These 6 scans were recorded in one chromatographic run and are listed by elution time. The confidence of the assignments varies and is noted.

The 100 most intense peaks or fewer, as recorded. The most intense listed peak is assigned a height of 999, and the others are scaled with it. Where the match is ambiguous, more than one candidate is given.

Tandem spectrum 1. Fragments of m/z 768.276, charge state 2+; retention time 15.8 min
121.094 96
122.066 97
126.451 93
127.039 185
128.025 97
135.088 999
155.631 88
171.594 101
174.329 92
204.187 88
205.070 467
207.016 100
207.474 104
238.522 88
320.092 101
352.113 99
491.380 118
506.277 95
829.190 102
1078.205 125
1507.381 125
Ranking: none found

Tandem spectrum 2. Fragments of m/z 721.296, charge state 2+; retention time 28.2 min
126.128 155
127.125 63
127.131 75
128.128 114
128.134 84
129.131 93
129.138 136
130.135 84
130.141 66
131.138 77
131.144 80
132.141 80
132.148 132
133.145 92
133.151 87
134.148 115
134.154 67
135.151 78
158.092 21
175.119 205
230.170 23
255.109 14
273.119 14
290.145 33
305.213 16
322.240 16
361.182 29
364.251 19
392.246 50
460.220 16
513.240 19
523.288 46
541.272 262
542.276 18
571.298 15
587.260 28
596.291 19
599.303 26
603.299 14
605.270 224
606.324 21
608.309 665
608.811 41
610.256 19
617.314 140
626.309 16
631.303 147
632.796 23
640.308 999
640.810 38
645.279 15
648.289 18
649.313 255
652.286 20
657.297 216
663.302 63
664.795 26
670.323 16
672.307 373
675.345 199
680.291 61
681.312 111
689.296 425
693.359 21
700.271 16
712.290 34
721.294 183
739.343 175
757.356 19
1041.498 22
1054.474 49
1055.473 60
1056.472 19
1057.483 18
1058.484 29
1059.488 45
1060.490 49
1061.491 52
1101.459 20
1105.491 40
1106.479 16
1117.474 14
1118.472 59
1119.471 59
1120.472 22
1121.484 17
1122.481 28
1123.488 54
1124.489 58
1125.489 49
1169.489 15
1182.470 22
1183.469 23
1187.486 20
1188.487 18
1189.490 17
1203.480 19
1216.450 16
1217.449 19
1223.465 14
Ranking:
#1 (+304.21)-SMM(+15.99)S(+79.97)PM(+15.99)ADR: 95%
Peak identities: reporter ion = 126.128; reporter ion = 127.125; reporter ion = 127.131; reporter ion = 128.128; reporter ion = 128.134; reporter ion = 129.131; reporter ion = 129.138; reporter ion = 130.135; reporter ion = 130.141; reporter ion = 131.138; reporter ion = 131.144; reporter ion = 132.141; reporter ion = 132.148; reporter ion = 133.145; reporter ion = 133.151; reporter ion = 134.148; reporter ion = 134.154; reporter ion = 135.151; y(1)-NH3 = 158.092; y(1) = 175.119; y(2)-NH3 = 273.119; y(2) = 290.145; intact tag = 305.213; y(3) = 361.182; a(1) = 364.251; b(1) = 392.246; b(2) = 523.288; y(5)-CH4SO = 541.272; y(5)-CH4SO+i = 542.276; y(5)-H2O = 587.260; y(5) = 605.270; b(3)-CH4SO = 606.324; b(3) = 670.323; precursor-H3PO4^2 = 672.307; precursor-CH4SO^2 = 689.296; precursor-H2O^2 = 712.290; precursor^2 = 721.294; b(4)-H3PO4 = 739.343; b(7)-H3PO4 = 1054.474; b(7)-H3PO4+i = 1055.473; b(7)-H3PO4+2i = 1056.472; b(7)-H3PO4+3i = 1057.483; b(8)-H3PO4 = 1169.489; b(8)-CH4SO = 1203.480

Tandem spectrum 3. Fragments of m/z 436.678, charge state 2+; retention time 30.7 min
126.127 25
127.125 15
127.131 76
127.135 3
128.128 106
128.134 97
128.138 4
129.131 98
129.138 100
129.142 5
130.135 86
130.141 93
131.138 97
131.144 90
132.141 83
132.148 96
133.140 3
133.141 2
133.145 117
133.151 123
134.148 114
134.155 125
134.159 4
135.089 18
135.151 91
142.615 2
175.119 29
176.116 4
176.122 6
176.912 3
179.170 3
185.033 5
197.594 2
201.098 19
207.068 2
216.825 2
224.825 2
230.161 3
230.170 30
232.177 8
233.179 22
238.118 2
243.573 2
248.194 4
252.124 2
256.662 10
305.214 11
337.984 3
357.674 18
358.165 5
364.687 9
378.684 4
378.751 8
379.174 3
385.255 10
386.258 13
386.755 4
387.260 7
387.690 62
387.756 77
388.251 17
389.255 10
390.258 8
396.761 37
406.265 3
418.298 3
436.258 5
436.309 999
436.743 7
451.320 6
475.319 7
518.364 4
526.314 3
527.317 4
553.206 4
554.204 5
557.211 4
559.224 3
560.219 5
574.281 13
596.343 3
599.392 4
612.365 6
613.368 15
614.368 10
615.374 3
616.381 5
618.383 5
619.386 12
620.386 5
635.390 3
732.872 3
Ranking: no reliable match

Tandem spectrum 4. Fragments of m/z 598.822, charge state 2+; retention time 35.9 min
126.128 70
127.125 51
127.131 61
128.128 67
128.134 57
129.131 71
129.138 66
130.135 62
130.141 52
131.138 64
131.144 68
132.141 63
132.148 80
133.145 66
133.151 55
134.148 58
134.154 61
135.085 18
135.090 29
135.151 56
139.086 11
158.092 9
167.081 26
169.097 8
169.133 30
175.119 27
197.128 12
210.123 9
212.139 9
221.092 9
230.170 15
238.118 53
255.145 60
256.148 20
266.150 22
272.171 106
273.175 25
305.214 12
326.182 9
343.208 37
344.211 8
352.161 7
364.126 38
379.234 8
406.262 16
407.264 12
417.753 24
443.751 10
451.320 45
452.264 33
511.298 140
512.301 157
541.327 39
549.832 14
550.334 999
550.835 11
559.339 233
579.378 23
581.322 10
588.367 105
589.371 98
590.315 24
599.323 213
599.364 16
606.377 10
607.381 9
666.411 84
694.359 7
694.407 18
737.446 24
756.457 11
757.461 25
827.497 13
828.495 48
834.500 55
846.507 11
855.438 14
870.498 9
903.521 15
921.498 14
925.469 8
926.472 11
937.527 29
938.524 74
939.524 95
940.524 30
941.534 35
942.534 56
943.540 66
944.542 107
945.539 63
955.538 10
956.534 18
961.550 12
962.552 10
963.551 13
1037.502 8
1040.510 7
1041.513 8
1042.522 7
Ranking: unknown

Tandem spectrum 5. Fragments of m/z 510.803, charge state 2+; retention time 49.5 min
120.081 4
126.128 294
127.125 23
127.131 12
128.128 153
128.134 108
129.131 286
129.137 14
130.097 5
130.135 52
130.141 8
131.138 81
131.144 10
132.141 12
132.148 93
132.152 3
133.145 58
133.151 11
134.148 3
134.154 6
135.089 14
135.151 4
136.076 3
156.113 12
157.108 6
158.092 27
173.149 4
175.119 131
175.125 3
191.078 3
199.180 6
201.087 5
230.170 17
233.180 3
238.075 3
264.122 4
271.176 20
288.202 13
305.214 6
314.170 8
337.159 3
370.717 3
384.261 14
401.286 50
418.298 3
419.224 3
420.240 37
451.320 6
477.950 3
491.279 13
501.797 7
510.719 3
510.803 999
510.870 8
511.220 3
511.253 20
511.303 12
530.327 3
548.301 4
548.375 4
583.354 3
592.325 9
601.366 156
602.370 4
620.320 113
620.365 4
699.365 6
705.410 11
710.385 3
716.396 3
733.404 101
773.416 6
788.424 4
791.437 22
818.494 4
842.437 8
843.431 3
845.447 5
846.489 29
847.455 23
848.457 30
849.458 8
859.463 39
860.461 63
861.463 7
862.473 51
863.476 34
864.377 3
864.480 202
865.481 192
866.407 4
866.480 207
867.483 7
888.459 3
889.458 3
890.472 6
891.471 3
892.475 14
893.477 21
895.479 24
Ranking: not identified

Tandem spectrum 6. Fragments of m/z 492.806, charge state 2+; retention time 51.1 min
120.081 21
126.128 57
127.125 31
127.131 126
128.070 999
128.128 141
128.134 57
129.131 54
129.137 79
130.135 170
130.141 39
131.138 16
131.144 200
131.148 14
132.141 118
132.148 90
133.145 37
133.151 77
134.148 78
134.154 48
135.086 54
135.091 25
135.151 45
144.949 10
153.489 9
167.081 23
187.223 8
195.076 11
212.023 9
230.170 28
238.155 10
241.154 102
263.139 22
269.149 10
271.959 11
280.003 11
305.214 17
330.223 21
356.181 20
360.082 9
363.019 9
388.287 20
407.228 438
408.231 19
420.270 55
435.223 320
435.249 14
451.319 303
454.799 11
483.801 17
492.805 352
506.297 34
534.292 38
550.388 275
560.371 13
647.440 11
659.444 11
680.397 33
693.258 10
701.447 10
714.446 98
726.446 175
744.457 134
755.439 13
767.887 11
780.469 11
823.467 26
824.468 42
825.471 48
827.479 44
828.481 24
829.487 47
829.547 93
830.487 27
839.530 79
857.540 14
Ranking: unidentified

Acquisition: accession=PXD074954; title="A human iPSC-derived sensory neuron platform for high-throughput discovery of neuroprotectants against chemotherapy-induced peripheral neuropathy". The sample was prepared from Homo sapiens. The sample: run type: fraction series; extract: Fe-NTA phosphopeptide enrichment; fraction: 14. The protein sample was treated with trypsin for digestion. The instrument was Orbitrap Ascend, and the fragmentation method was HCD.